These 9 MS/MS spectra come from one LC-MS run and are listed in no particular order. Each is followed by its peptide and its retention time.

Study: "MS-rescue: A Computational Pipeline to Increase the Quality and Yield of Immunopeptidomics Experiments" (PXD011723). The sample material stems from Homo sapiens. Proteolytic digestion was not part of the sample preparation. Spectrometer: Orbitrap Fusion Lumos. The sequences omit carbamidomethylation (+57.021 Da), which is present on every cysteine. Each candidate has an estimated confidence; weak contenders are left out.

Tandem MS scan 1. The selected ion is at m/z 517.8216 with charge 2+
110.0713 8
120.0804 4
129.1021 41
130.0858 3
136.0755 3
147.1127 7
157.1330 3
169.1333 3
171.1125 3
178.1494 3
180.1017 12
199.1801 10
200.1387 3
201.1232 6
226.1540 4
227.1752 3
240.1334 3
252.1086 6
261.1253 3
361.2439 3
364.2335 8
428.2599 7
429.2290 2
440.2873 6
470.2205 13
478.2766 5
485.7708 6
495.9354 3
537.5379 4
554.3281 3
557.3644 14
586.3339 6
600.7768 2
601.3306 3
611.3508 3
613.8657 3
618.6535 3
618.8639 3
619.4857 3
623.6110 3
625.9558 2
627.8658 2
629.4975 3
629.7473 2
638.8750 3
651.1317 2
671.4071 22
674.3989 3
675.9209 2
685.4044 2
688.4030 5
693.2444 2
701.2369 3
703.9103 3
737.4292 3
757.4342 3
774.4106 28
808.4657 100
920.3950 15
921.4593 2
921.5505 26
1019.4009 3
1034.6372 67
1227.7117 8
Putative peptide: ILHNPVTLK
Assignment confidence: 99%
Annotated peaks:
110.0713,H immonium
129.1021,y1-18
130.0858,y1-17
147.1127,y1
199.1801,a2
227.1752,b2
361.2439,y3
364.2335,b3
478.2766,b4
557.3644,y5
671.4071,y6
674.3989,b6
757.4342,b7-18
808.4657,y7
921.5505,y8
1034.6372,precursor
Retention time: 41.2 min

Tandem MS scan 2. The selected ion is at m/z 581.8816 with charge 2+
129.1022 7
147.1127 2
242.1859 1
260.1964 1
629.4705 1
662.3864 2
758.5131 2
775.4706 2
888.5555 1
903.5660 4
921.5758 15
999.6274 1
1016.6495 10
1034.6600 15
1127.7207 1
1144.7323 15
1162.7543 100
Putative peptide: KLYEKKLLK
Assignment confidence: 99%
Annotated peaks:
129.1022,y1-18
147.1127,y1
242.1859,b2
260.1964,y2
629.4705,y5
662.3864,b5
758.5131,y6
903.5660,b7
921.5758,y7
999.6274,b8-17
1016.6495,b8
1034.6600,y8
1162.7543,precursor
Retention time: 27.9 min

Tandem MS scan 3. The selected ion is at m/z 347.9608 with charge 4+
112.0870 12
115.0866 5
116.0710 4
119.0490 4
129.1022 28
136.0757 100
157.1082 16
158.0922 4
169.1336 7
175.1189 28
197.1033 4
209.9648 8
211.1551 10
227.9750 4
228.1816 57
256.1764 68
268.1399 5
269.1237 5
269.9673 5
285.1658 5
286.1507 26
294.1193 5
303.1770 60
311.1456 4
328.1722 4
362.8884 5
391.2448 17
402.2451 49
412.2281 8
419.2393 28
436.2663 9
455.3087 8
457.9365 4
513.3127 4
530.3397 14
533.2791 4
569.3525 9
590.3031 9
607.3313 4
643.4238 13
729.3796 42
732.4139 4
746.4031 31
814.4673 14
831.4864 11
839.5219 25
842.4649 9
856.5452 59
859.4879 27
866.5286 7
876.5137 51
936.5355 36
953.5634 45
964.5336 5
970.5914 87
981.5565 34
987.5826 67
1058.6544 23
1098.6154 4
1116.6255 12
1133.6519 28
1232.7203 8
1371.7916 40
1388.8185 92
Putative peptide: RVYNGRLKVQR
Assignment confidence: 99%
Annotated peaks:
112.0870,R-17 immonium
136.0757,Y immonium
157.1082,y1-18
158.0922,y1-17
175.1189,y1
228.1816,a2
256.1764,b2
285.1658,y2-18
286.1507,y2-17
303.1770,y2
328.1722,int NGR
362.8884,b9^3
391.2448,a3
402.2451,y3
419.2393,b3
455.3087,int GRLK
513.3127,y4-17
530.3397,y4
533.2791,b4
590.3031,b5
643.4238,y5
729.3796,b6-17
746.4031,b6
839.5219,y7-17
842.4649,b7-17
856.5452,y7
859.4879,b7
953.5634,y8-17
970.5914,y8
987.5826,b8
1116.6255,y9-17
1133.6519,y9
1232.7203,y10
1388.8185,precursor
Retention time: 26.9 min

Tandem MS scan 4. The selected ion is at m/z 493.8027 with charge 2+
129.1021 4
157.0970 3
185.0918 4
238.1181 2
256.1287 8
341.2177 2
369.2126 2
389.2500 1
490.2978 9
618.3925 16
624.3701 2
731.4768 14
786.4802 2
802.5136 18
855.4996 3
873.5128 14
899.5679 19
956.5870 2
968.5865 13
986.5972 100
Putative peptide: SPALKTTRL
Assignment confidence: 99%
Annotated peaks:
157.0970,a2
185.0918,b2
238.1181,b3-18
256.1287,b3
341.2177,a4
369.2126,b4
389.2500,y3
490.2978,y4
618.3925,y5
731.4768,y6
802.5136,y7
855.4996,b8
899.5679,y8
986.5972,precursor
Retention time: 33.2 min

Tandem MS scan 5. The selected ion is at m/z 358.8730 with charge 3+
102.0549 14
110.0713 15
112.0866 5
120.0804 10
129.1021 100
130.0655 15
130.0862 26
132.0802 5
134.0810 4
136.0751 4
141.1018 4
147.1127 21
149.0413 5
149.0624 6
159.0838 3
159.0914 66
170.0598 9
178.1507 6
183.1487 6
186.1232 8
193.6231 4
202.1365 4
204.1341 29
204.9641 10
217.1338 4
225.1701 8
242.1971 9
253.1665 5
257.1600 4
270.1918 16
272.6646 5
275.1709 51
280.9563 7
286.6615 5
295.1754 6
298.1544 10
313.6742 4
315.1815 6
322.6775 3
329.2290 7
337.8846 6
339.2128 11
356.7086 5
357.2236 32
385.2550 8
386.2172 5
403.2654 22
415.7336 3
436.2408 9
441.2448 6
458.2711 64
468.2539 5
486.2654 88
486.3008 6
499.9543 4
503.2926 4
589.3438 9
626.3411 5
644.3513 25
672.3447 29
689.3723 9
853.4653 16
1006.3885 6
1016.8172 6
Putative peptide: RLSEWKAGK
Assignment confidence: 99%
Annotated peaks:
102.0549,E immonium
112.0866,R-17 immonium
129.1021,y1-18
130.0862,y1-17
147.1127,y1
159.0914,W immonium
186.1232,y2-18
193.6231,y4-17^2
202.1365,y4^2
204.1341,y2
242.1971,a2
253.1665,b2-17
257.1600,y3-18
270.1918,b2
275.1709,y3
286.6615,y5-17^2
295.1754,y5^2
315.1815,int WK
329.2290,a3
339.2128,b3-18
357.2236,b3
385.2550,y4-18
386.2172,int WKA
403.2654,y4
436.2408,b7^2
458.2711,a4
468.2539,b4-18
486.2654,b4
589.3438,y5
644.3513,a5
672.3447,b5
853.4653,b7-18
Retention time: 27.2 min

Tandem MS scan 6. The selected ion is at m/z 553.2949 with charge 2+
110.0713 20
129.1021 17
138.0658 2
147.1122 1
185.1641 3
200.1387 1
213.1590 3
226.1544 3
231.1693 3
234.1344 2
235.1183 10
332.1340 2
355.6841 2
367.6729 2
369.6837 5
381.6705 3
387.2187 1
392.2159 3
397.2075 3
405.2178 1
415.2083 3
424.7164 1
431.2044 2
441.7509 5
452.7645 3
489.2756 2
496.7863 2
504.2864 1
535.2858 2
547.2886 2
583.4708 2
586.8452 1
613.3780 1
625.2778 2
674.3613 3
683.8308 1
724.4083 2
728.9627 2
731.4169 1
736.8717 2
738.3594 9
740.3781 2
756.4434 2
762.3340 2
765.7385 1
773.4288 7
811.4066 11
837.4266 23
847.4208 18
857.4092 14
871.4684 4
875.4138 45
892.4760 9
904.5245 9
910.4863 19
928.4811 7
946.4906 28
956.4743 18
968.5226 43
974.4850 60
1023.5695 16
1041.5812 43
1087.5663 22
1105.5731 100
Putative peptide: HPDKM[Oxidation]HLVL
Assignment confidence: 99%
Annotated peaks:
110.0713,H immonium
213.1590,y2-18
231.1693,y2
235.1183,b2
332.1340,b3-18
381.6705,b6^2
625.2778,b5
738.3594,int PDKM[Oxidation]HL
756.4434,y6
762.3340,b6
847.4208,a7
857.4092,b7-18
871.4684,y7
875.4138,b7
904.5245,y8-64
910.4863,b8-64
946.4906,a8
956.4743,b8-18
968.5226,y8
974.4850,b8
1105.5731,precursor
Retention time: 32.9 min

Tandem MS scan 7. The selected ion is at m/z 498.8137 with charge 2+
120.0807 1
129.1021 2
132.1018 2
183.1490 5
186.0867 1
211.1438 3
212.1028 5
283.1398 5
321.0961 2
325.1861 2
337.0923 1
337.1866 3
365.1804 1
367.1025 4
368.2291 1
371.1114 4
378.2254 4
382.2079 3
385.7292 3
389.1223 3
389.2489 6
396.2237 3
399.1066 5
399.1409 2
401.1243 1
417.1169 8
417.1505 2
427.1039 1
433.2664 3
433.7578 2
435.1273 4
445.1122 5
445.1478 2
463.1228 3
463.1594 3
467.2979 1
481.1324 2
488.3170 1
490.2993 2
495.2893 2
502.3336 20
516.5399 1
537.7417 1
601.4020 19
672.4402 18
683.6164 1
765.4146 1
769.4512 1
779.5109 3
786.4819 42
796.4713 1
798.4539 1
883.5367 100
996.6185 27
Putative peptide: LPNAVITRI
Assignment confidence: 99%
Annotated peaks:
132.1018,y1
183.1490,a2
186.0867,int NA
211.1438,b2
212.1028,int PN
283.1398,int PNA
325.1861,b3
368.2291,a4
382.2079,int PNAV
389.2489,y3
396.2237,b4
433.2664,b8^2
433.7578,y8-17^2
467.2979,a5
490.2993,precursor-17^2
495.2893,b5
502.3336,y4
601.4020,y5
672.4402,y6
769.4512,y7-17
786.4819,y7
883.5367,y8
996.6185,precursor
Retention time: 61.8 min

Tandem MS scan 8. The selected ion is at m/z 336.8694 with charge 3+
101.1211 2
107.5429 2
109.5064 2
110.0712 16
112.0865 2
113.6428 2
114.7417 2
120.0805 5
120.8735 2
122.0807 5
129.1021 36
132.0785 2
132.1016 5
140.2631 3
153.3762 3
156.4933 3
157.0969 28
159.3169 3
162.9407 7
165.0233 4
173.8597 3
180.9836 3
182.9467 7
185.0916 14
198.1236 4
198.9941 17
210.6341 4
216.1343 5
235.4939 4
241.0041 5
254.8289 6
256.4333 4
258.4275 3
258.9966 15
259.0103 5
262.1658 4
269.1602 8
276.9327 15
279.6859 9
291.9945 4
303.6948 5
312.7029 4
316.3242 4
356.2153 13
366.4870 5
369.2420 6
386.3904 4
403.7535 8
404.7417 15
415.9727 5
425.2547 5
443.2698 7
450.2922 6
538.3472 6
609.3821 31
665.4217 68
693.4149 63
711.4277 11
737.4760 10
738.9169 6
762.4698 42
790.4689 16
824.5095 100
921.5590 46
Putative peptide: SPSKARLHL
Assignment confidence: 99%
Annotated peaks:
110.0712,H immonium
112.0865,R-17 immonium
132.1016,y1
157.0969,a2
185.0916,b2
269.1602,y2
369.2420,y6^2
403.7535,y7-18^2
443.2698,int SKAR
538.3472,y4
609.3821,y5
737.4760,y6
824.5095,y7
921.5590,y8
Retention time: 29.0 min

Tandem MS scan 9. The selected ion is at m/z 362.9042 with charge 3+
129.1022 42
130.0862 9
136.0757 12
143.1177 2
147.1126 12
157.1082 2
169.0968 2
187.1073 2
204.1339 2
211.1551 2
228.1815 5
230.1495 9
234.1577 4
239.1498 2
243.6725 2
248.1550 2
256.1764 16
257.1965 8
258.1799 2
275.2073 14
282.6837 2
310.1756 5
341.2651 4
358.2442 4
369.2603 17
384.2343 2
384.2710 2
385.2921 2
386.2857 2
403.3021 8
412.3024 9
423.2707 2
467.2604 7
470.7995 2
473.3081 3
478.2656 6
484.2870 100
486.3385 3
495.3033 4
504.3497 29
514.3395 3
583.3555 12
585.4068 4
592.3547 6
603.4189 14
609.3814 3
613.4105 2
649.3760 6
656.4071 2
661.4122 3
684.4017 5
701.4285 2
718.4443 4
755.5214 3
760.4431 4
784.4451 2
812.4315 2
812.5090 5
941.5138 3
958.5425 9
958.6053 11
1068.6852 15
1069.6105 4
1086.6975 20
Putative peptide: RVLDVTKKK
Assignment confidence: 99%
Annotated peaks:
129.1022,y1-18
130.0862,y1-17
147.1126,y1
228.1815,a2
230.1495,int TK
239.1498,b2-17
243.6725,y4-18^2
256.1764,b2
257.1965,y2-18
258.1799,y2-17
275.2073,y2
341.2651,a3
358.2442,int TKK
369.2603,b3
385.2921,y3-18
403.3021,y3
467.2604,b4-17
470.7995,b8^2
484.2870,b4
486.3385,y4-18
504.3497,y4
583.3555,b5
585.4068,y5-18
603.4189,y5
656.4071,a6
684.4017,b6
718.4443,y6
1086.6975,precursor
Probable second peptide in the scan: KVRQPPAYK, charge 3, m/z 362.89; its peaks: y2 310.1756, b3 384.2710, y4 478.2656, b5 609.3814, y8 958.5425
Retention time: 23.4 min